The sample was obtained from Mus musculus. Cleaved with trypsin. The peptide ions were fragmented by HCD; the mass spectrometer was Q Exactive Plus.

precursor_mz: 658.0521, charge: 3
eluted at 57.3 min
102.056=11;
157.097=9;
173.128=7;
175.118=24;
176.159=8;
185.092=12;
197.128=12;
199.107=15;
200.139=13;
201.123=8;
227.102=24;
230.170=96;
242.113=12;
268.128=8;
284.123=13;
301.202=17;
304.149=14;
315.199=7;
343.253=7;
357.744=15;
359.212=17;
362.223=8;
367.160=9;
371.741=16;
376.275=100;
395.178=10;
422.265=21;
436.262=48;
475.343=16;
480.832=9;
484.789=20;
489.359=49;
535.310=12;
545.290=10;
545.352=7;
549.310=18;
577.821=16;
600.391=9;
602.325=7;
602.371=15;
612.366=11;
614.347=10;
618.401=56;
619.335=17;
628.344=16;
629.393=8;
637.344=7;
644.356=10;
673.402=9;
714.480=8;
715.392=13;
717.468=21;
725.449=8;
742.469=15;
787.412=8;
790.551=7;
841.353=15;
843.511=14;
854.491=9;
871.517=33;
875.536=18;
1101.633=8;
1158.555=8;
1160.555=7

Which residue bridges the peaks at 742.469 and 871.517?
The residue matching the gap of 129.048 is glutamate (E), residue mass 129.043.

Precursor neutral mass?
Neutral mass: 1971.134 Da; formula: (m/z − 1.00728) × 3.

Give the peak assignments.
y1 (376.28) | tag ion (230.17) | y3 (618.40) | y2 (489.36) | b6(2+) (436.26) | b6 (871.52) | internal-EP (227.10) | y4 (717.47) | b7(2+) (484.79) | y6 (875.54) | b8(2+) (549.31) | b10-H2O(2+) (619.34) | b5(2+) (371.74) | b9(2+) (577.82) | b10(2+) (628.34) | internal-EP-CO (199.11) | b5 (742.47) | internal-PEG (284.12) | imm. E (102.06) | b4-NH3 (612.37) | y3-H2O (600.39) | b6-NH3 (854.49) | b4 (629.39) | internal-TV (201.12) | b5-NH3 (725.45) | a5 (714.48) | y8 (1101.63) | b4(2+) (315.20) | internal-TV-CO (173.13)

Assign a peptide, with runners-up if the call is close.
[TMT6plex]-RGSVLEPEGTVEIK[TMT6plex]
Assignment confidence: high, 99%

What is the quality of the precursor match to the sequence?
Calculated m/z: 658.0542; error: -3.1 ppm.

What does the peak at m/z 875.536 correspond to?
The ion y6 accounts for m/z 875.536: the last 6 residues (GTVEIK), charge 1+.